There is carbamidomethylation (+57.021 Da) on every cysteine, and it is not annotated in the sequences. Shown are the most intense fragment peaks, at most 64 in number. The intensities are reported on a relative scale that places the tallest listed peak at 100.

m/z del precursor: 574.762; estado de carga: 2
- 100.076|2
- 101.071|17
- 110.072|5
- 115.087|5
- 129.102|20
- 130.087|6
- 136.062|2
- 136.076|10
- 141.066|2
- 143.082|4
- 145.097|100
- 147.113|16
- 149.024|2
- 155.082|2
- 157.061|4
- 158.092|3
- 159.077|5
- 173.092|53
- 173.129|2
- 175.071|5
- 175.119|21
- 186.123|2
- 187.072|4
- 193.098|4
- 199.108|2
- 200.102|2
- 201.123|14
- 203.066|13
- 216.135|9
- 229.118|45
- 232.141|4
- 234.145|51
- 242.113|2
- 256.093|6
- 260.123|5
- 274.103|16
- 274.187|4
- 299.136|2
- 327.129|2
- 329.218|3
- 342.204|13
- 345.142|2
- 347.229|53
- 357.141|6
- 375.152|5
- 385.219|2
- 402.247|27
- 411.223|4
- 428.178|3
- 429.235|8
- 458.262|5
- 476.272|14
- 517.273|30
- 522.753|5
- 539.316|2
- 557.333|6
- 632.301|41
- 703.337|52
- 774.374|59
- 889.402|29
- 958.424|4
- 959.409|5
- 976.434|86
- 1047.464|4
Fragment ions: 101.071: immonium Q | 115.087: int AA-CO | 141.066: int AS-H2O | 143.082: int AA | 145.097: a2 | 155.082: b2-H2O | 158.092: y1-NH3 | 159.077: int AS | 173.092: b2 | 175.071: int SD-CO | 175.119: y1 | 187.072: int DA | 203.066: int SD | 242.113: b3-H2O | 256.093: int ASD-H2O | 260.123: b3 | 274.103: int ASD | 274.187: y2 | 345.142: int ASDA | 357.141: b4-H2O | 375.152: b4 | 385.219: y3-NH3 | 402.247: y3 | 428.178: b5-H2O | 517.273: y4 | 632.301: y5 | 703.337: y6 | 774.374: y7 | 889.402: y8 | 958.424: y9-H2O | 959.409: y9-NH3 | 976.434: y9 | 1047.464: y10
Assignment: TASDAADDQVR
Confidence in the match: 99%
Modifications: none
Theoretical neutral mass: 1147.5105 Da
Backbone bonds with an ion: 10 of 10
Taxon: Bacillus amyloliquefaciens
Precursor neutral mass: 1147.509 Da

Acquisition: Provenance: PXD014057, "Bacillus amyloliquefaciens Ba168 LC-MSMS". The specimen is from Bacillus amyloliquefaciens. Cleaved with trypsin. Recorded on Q Exactive.